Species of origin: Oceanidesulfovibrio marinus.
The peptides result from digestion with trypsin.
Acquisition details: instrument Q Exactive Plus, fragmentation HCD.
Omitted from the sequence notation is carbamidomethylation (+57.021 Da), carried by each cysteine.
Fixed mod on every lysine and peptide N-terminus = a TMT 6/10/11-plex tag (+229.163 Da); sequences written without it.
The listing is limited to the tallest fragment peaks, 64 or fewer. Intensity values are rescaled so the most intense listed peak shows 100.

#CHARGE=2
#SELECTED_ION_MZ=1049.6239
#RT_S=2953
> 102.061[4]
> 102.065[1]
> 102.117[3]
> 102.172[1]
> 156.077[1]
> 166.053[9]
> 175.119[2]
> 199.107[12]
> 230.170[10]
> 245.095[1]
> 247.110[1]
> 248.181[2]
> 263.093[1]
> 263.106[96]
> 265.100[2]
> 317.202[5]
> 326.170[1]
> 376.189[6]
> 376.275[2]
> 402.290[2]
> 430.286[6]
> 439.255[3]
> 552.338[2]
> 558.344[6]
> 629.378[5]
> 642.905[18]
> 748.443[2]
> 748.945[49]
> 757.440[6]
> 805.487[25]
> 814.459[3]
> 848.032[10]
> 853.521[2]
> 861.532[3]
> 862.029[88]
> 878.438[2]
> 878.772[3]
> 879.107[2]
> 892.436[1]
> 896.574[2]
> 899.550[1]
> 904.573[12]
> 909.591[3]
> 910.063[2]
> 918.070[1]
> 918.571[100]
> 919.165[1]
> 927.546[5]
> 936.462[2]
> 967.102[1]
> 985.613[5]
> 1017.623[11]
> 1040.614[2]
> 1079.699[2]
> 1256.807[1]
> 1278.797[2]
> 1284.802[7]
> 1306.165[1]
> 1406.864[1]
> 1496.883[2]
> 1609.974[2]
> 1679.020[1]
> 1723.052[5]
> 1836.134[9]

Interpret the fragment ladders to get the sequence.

The neutral mass is 2097.233 Da for the 2+ precursor at m/z 1049.6239.

Beginning at water plus a proton (19.018), read the y ions from the C-terminus:
y1 166.053: +147.035 = M(+15.99)
y2 263.106: +97.053 = P
y3 376.189: +113.083 = L/I
Beyond the last y ion, up to the whole peptide (MH+): 1722.05 = a gap that this step does not resolve

b-ion series, N-terminus onward, starting at 1.007 (a proton):
b1 317.202: +316.195 = S with the terminal +229.16
b2 430.286: +113.084 = L/I
b3 558.344: +128.058 = Q
b4 629.378: +71.034 = A
b5 757.440: +128.062 = Q
b6 814.459: +57.019 = G
b7 927.546: +113.087 = L/I
b8 1284.802: +357.256 = K(+229.16)
b10 1496.883: +212.081 = a gap that fits D + P (order open)
b11 1609.974: +113.091 = L/I
b12 1723.052: +113.078 = L/I
b13 1836.134: +113.082 = L/I
Going from the last b ion to the whole peptide (MH+ minus water): 244.10 = a gap that fits M(+15.99) + P (order open)

Result: SLQAQGLK<gap 212.081>LLLPM[+15.9949], incomplete where a mass is shown. Any L could be I.

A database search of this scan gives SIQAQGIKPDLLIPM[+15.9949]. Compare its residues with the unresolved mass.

212.081: PD, 212.080 by calculation
Whole peptide: calculated 2097.227 Da, measured 2097.233.

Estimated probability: 99%
Annotated peaks: y1 at 166.053 | y2-CH4SO at 199.107 | cleaved tag at 230.170 | y2-H2O at 245.095 | y2 at 263.106 | b1 at 317.202 | int. PDL at 326.170 | y3 at 376.189 | a2 at 402.290 | b2 at 430.286 | int. PDLL at 439.255 | int. PDLLI at 552.338 | b3 at 558.344 | b4 at 629.378 | b8++ at 642.905 | b10++ at 748.945 | b5 at 757.440 | b11++ at 805.487 | b6 at 814.459 | b12-NH3++ at 853.521 | b12++ at 862.029 | a7 at 899.550 | b13-NH3++ at 910.063 | b13++ at 918.571 | b7 at 927.546 | b14++ at 967.102 | p-CH4SO++ at 1017.623 | p-H2O++ at 1040.614 | a8 at 1256.807 | b8 at 1284.802 | b10 at 1496.883 | b11 at 1609.974 | b12 at 1723.052 | b13 at 1836.134